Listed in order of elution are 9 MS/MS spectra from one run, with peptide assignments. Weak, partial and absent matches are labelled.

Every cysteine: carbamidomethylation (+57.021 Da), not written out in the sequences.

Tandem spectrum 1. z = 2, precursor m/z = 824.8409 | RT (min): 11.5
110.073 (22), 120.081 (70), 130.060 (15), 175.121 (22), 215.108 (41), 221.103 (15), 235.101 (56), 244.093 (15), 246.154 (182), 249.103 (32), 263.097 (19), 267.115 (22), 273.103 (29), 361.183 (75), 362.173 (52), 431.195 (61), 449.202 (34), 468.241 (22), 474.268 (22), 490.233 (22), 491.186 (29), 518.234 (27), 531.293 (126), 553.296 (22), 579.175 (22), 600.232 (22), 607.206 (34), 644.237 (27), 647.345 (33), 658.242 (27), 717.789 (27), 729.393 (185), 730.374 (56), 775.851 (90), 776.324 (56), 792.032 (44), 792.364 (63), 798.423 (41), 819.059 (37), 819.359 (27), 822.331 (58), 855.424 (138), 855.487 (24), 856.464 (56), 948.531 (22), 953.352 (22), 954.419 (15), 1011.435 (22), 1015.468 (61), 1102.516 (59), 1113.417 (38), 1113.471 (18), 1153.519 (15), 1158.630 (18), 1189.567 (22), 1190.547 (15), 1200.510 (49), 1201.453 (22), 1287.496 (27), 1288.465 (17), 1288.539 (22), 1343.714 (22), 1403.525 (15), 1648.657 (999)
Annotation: 120.08 [Imm-F], 175.12 [y1+], 246.15 [y2+], 361.18 [y3+], 362.17 [b3+], 431.20 [b4-H2O+], 449.20 [b4+], 474.27 [y4+], 518.23 [b5-H2O+], 531.29 [y5+], 717.79 [y13++], 729.39 [y7+], 775.85 [precursor-H3PO4++], 798.42 [y8-H3PO4+], 855.42 [y9-H3PO4+], 1015.47 [y10-H3PO4+], 1102.52 [y11-H3PO4+], 1287.50 [y12+], 1403.53 [b13+]
Plausible peptides:
- VDFSSCGS[Phospho]PTGLDAR	almost certain, 99%
Formula: C64H102N19O28PS
Calculated monoisotopic mass: 1647.6600 Da
Measured neutral mass: 1647.667 Da

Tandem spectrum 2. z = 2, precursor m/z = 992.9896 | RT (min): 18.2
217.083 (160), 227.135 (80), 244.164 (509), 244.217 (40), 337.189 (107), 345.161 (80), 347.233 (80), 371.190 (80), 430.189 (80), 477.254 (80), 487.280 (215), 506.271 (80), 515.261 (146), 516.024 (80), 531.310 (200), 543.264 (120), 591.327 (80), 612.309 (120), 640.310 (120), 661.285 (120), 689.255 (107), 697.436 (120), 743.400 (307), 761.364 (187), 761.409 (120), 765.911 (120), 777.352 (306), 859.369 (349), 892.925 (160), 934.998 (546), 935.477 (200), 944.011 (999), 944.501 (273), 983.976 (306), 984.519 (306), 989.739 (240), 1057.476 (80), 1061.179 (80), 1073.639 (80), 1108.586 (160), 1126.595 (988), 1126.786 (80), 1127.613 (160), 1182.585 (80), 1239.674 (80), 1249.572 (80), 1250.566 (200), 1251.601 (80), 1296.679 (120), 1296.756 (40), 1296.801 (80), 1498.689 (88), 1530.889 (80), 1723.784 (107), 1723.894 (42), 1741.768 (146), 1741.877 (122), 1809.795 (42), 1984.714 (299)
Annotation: 227.14 [y2-NH3+], 244.16 [y2+], 430.19 [internal PTGSS], 487.28 [y5+], 506.27 [y11-H2O++], 689.26 [b6+], 697.44 [y7+], 765.91 [y16++], 859.37 [b8+], 892.93 [y18++], 944.01 [precursor-H3PO4++], 983.98 [precursor-H2O++], 1057.48 [b10+], 1108.59 [y12-H2O+], 1126.60 [y12+], 1239.67 [y13+], 1498.69 [b15+], 1723.78 [b18-H2O+], 1741.77 [b18+]
Plausible peptides:
- LSSS[Phospho]PHGIPTGSSPIGSVPK	more likely than not, 75%
- LSS[Phospho]SPHGIPTGSSPIGSVPK	less likely, 10%
Too few site-determining ions to place the modification firmly.
Measured neutral mass: 1983.965 Da

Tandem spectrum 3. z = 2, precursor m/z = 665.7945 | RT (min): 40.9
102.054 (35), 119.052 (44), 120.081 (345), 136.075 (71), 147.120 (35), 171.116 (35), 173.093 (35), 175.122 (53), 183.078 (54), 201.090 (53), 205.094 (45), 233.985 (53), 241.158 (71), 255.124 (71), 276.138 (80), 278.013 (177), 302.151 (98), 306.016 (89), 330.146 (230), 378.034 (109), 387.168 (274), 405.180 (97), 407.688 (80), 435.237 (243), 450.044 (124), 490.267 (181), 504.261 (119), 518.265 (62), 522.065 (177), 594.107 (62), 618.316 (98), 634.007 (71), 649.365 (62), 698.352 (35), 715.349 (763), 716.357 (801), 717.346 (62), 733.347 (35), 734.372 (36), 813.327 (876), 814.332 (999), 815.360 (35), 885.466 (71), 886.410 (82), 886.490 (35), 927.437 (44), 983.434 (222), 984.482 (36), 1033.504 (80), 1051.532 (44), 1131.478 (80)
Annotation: 102.05 [a1+], 120.08 [Imm-F], 136.08 [Imm-Y], 171.12 [internal GL], 173.09 [a2+], 175.12 [y1+], 183.08 [b2-H2O+], 201.09 [b2+], 276.14 [internal AFG], 330.15 [b3-H2O+], 387.17 [b4-H2O+], 405.18 [b4+], 435.24 [y3+], 490.27 [a5+], 504.26 [y4-H3PO4+], 518.27 [b5+], 618.32 [y5-H3PO4+], 715.35 [y6-H3PO4+], 813.33 [y6+], 885.47 [y8-H3PO4+], 983.43 [y8+]
Plausible peptides:
- EAFGLPNS[Phospho]PYR	almost certain, 99%
Formula: C57H84N15O20P
Calculated monoisotopic mass: 1329.5755 Da
Measured neutral mass: 1329.574 Da

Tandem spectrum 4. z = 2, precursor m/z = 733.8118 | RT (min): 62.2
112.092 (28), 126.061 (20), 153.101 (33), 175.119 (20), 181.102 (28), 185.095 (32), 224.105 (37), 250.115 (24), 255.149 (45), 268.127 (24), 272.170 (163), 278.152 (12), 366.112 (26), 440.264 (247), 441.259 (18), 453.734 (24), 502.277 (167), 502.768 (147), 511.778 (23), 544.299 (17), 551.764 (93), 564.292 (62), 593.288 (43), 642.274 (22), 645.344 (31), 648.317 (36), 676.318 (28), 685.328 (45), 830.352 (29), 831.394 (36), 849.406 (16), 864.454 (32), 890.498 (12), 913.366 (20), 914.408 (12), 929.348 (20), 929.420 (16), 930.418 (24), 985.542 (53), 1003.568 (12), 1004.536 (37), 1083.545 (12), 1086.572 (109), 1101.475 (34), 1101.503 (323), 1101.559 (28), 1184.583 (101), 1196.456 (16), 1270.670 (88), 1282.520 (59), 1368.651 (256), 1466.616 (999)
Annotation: 175.12 [y1+], 185.10 [b2+], 255.15 [y2-NH3+], 268.13 [b3-H3PO4+], 272.17 [y2+], 366.11 [b3+], 440.26 [y4+], 502.28 [y10-H3PO4++], 1101.50 [y10+], 1282.52 [y11+], 1466.62 [precursor+]
Plausible peptides:
- SPT[Phospho]PPGS[Phospho]RSPAPR	less likely, 35%
- SPT[Phospho]PPGSRS[Phospho]PAPR	less likely, 30%
- S[Phospho]PTPPGS[Phospho]RSPAPR	less likely, 10%
- S[Phospho]PTPPGSRS[Phospho]PAPR	less likely, 10%
Too few site-determining ions to place the modification firmly.
Measured neutral mass: 1465.609 Da

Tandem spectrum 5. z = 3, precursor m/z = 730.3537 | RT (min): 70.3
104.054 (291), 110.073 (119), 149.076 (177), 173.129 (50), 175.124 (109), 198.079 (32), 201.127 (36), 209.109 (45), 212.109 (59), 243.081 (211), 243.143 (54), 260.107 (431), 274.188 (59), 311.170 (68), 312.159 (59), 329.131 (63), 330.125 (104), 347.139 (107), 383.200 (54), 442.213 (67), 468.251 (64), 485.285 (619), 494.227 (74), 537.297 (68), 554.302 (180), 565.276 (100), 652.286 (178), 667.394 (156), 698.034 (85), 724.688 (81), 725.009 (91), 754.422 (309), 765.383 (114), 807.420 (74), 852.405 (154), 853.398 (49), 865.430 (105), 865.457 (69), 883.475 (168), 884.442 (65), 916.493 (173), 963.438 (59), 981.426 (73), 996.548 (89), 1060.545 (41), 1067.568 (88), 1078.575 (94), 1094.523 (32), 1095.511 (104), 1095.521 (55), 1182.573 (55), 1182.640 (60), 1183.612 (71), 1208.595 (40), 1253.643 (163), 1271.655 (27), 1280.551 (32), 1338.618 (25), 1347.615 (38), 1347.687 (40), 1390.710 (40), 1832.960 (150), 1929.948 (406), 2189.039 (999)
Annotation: 104.05 [Imm-M], 110.07 [Imm-H], 243.08 [b2-NH3+], 243.14 [y4++], 260.11 [b2+], 274.19 [y2+], 311.17 [internal PNV], 329.13 [b3-H2O+], 347.14 [b3+], 442.21 [b4-H2O+], 468.25 [y4-NH3+], 485.29 [y4+], 554.30 [y5-H3PO4+], 652.29 [y5+], 667.39 [y6-H3PO4+], 724.69 [precursor-NH3+++], 754.42 [y7-H3PO4+], 852.41 [y7+], 865.43 [y16++], 883.48 [y8-H3PO4+], 916.49 [y18-H3PO4++], 963.44 [y8-H2O+], 981.43 [y8+], 996.55 [y9-H3PO4+], 1067.57 [y10-H3PO4+], 1094.52 [y9+], 1095.52 [b11+], 1208.60 [b12+], 1253.64 [y12-H3PO4+], 1390.71 [y13-H3PO4+], 1929.95 [y18+], 2189.04 [precursor+]
Plausible peptides:
- MQSLAGLHADALESLS[Phospho]PNVR	almost certain, 99%
Formula: C89H150N27O33PS
Calculated monoisotopic mass: 2188.0348 Da
Measured neutral mass: 2188.039 Da

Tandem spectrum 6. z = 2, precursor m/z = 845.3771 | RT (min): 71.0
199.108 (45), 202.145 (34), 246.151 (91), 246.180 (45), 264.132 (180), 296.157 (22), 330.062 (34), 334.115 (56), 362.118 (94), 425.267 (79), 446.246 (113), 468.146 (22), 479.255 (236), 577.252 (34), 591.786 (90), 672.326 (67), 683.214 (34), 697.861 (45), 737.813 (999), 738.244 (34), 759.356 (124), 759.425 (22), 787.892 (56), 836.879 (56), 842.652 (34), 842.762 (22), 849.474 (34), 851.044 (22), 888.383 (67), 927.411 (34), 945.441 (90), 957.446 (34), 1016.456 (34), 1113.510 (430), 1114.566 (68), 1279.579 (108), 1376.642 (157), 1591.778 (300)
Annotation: 199.11 [b2-NH3+], 246.15 [y2+], 296.16 [b3-NH3+], 479.26 [b5-H3PO4+], 672.33 [y6+], 737.81 [y14++], 759.36 [y7+], 927.41 [y9-H2O+], 1016.46 [y10+], 1113.51 [y11+], 1279.58 [y13-H3PO4+], 1376.64 [y14-H3PO4+]
Plausible peptides:
- SKPPS[Phospho]PAGESPEAEAR	almost certain, 99%
Formula: C67H109N20O29P
Calculated monoisotopic mass: 1688.7407 Da
Measured neutral mass: 1688.740 Da

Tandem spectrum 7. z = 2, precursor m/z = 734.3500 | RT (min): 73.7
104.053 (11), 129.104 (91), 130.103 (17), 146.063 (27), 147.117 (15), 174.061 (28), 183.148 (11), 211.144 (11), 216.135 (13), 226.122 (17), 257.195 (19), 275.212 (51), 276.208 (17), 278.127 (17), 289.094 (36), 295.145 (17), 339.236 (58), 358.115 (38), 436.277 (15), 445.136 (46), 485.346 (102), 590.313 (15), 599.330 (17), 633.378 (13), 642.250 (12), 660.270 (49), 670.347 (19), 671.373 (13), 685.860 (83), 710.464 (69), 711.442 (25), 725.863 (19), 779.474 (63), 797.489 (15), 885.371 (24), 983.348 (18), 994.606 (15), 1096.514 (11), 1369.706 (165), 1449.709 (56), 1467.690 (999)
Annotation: 104.05 [Imm-M], 129.10 [y1-H2O+], 146.06 [a1+], 174.06 [b1+], 275.21 [y2+], 445.14 [b4-H3PO4+], 485.35 [y4+], 590.31 [y10++], 660.27 [b6-H3PO4+], 710.46 [y6+], 779.47 [y7-H2O+], 797.49 [y7+], 885.37 [b8-H3PO4+], 983.35 [b8+], 994.61 [y9-H2O+], 1467.69 [precursor+]
Plausible peptides:
- [Acetyl]-MDS[Phospho]SKSPQPLKK	about even, 55%
- [Acetyl]-MDSS[Phospho]KSPQPLKK	less likely, 30%
- [Acetyl]-MDSSKS[Phospho]PQPLKK	less likely, 10%
Too few site-determining ions to place the modification firmly.
Measured neutral mass: 1466.685 Da

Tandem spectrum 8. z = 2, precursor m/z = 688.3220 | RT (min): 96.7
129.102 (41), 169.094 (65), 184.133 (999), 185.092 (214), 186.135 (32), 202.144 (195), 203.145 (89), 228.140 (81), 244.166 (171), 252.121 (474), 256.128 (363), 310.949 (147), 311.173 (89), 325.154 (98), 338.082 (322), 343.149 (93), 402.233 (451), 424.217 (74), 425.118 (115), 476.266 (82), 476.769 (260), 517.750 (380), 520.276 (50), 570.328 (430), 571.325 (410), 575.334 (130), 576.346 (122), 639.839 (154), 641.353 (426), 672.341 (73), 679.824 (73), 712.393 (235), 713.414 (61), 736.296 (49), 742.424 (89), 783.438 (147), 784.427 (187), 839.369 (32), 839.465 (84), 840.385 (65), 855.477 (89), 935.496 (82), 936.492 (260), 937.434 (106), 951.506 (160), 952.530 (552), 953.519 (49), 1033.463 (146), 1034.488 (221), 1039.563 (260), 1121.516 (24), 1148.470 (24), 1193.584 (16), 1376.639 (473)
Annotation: 129.10 [y1-H2O+], 185.09 [b2+], 244.17 [y2+], 256.13 [b3+], 325.15 [b4-H3PO4+], 517.75 [b11-H3PO4++], 575.33 [y5+], 935.50 [y9-H2O+], 936.49 [y9-NH3+], 953.52 [y9+]
Plausible peptides:
- [Acetyl]-AAAS[Phospho]PPPSPPHPK	highly likely, 90%
Formula: C59H91N16O20P
Calculated monoisotopic mass: 1374.6333 Da
Measured neutral mass: 1374.629 Da

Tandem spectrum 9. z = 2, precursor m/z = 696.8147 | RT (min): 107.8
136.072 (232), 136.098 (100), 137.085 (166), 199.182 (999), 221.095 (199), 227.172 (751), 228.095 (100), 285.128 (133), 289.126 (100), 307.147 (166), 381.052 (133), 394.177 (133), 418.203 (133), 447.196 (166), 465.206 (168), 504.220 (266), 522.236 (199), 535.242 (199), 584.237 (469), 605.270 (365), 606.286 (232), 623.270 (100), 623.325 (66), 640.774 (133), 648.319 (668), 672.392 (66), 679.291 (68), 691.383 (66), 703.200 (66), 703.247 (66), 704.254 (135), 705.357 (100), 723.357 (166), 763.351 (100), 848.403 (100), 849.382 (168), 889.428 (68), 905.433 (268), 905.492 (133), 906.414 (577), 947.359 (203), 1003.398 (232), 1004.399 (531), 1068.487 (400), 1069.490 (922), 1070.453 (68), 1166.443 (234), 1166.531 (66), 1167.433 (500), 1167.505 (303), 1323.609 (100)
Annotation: 199.18 [a2+], 227.17 [b2+], 307.15 [y2+], 394.18 [y3+], 447.20 [y4-H2O+], 465.21 [y4+], 504.22 [y5-H2O+], 522.24 [y5+], 605.27 [y6-H3PO4+], 703.25 [y6+], 848.40 [y9-H3PO4+], 1003.40 [y10+], 1068.49 [b11-H2O+], 1166.44 [y11+]
Plausible peptides:
- IIYGGSVT[Phospho]GASCK	more likely than not, 70%
- IIYGGSVTGAS[Phospho]CK	less likely, 25%
- IIYGGS[Phospho]VTGASCK	less likely, 5%
Too few site-determining ions to place the modification firmly.
Measured neutral mass: 1391.615 Da

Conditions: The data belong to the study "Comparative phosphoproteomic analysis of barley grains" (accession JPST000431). Sample conditions: organism: Hordeum vulgare; material: seed embryo; extract: phosphopeptide enrichment (HAMMOC). The protease here was trypsin. Recorded on TripleTOF 5600.